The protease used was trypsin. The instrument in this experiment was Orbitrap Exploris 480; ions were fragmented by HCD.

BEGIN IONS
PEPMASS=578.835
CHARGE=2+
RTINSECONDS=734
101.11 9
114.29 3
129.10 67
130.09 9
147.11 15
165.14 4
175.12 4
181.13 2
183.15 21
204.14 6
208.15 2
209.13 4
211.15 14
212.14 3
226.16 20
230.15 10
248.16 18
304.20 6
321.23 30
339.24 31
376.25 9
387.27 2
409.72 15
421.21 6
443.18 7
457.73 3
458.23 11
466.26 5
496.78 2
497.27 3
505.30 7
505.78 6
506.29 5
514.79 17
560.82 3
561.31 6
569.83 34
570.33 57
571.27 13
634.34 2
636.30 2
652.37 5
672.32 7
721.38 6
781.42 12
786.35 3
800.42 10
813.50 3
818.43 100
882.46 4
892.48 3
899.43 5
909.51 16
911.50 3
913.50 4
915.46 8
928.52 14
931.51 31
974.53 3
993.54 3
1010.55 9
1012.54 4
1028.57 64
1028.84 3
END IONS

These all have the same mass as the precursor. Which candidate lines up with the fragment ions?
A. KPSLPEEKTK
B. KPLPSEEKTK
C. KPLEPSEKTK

B (KPLPSEEKTK). Compare the matched b and y ions: 15 for A, 19 for B and 17 for C.

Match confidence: 99%
Annotation:
a1+	101.11
y1-H2O+	129.10
y1-NH3+	130.09
y1+	147.11
int(PL-CO)	183.15
b2-H2O+	208.15
b2-NH3+	209.13
int(PL)	211.15
b2+	226.16
y2-H2O+	230.15
y2+	248.16
b3-H2O+	321.23
b3+	339.24
y3+	376.25
y7++	409.72
int(PSEE)	443.18
y8++	466.26
b9-H2O++	496.78
b9-NH3++	497.27
y4+	505.30
b9++	505.78
y9++	514.79
precursor-H2O++	569.83
precursor-NH3++	570.33
y5+	634.34
b6+	652.37
int(PSEEKT)	672.32
y6+	721.38
b7+	781.42
y7-H2O+	800.42
y7+	818.43
b8-NH3+	892.48
b8+	909.51
y8-H2O+	913.50
y8+	931.51
b9+	1010.55
y9+	1028.57